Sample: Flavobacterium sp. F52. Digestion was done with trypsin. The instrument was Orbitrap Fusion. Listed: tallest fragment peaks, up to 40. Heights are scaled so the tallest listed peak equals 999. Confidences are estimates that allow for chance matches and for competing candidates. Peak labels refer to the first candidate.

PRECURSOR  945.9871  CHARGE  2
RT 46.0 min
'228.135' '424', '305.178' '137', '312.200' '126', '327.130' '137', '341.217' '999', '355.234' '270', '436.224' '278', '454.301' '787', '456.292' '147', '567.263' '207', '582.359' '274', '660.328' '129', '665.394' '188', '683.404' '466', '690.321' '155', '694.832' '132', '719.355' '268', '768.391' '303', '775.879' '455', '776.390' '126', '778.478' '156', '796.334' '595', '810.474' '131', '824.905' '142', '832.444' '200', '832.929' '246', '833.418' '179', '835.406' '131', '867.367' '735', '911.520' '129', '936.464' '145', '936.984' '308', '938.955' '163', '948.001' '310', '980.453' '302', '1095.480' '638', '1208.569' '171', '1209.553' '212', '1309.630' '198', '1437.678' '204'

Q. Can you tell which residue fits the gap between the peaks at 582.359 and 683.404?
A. Gap 101.045: threonine (T), residue mass 101.048.

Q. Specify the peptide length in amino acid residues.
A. It has 17 residues.

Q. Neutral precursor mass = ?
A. Result 1889.960 Da; calc: (m/z − 1.00728) × 2.

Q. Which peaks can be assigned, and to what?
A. 228.135 [b2] | 305.178 [y3] | 341.217 [b3] | 355.234 [int. ILQ] | 436.224 [y4] | 454.301 [b4] | 567.263 [y5] | 582.359 [b5] | 665.394 [b6-H2O] | 683.404 [b6] | 775.879 [y14²⁺] | 778.478 [b7-H2O] | 796.334 [y7] | 867.367 [y8] | 911.520 [b8] | 936.984 [p-H2O²⁺] | 980.453 [y9] | 1095.480 [y10] | 1208.569 [y11] | 1309.630 [y12] | 1437.678 [y13]

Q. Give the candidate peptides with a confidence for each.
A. NIILQTLDLANDMMASK
Estimated confidence: firm, 99%

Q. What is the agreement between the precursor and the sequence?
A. The deviation from the calculated m/z of 945.9868 is +0.3 ppm.

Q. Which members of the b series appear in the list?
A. b2, b3, b4, b5, b6 and b8.

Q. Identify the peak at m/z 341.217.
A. Identity of m/z 341.217: b3 - the first 3 residues (NII), charge 1+.